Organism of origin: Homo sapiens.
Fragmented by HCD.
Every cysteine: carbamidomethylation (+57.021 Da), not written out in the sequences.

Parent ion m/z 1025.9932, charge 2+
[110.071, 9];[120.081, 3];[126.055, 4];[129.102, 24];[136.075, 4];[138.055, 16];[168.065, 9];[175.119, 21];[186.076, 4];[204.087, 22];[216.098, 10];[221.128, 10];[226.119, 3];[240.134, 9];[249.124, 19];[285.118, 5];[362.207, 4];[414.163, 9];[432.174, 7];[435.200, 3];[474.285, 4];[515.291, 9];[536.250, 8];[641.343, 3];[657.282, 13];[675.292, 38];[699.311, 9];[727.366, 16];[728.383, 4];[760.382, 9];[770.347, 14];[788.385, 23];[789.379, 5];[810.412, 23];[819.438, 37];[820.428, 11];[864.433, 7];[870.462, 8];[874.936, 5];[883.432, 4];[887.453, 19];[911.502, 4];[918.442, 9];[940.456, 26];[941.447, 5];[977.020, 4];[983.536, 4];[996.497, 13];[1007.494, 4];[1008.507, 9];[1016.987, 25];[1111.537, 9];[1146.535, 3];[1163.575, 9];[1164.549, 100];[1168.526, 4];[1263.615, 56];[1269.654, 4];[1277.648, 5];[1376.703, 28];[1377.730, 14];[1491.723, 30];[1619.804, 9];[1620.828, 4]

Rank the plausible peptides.
SGASEKDIVHSGLAYTMER (prob. 0.99)

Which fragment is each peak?
175.119,y1
435.200,y3
536.250,y4
699.311,y5
770.347,y6
883.432,y7
940.456,y8
1164.549,y10
1263.615,y11
1376.703,y12
1491.723,y13
1619.804,y14
810.412,y14(2+)
874.936,y15(2+)
918.442,y16(2+)
216.098,b3
432.174,b5
675.292,b7
788.385,b8
887.453,b9
1111.537,b11
1146.535,y10-18
285.118,b4-18
414.163,b5-18
657.282,b7-18
1007.494,b10-17
760.382,a8
1016.987,parent-18(2+)
110.071,imm(H)
136.075,imm(Y)

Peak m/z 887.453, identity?
That peak, m/z 887.453, is b9: the first 9 residues (SGASEKDIV), charge 1+.

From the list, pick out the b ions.
b3, b5, b7, b8, b9 and b11.

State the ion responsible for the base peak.
For m/z 1164.549, the assignment is y10: the last 10 residues (HSGLAYTMER), charge 1+.

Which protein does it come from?
Glutamate dehydrogenase 1, mitochondrial (GLUD1, P00367), residues 498 to 516.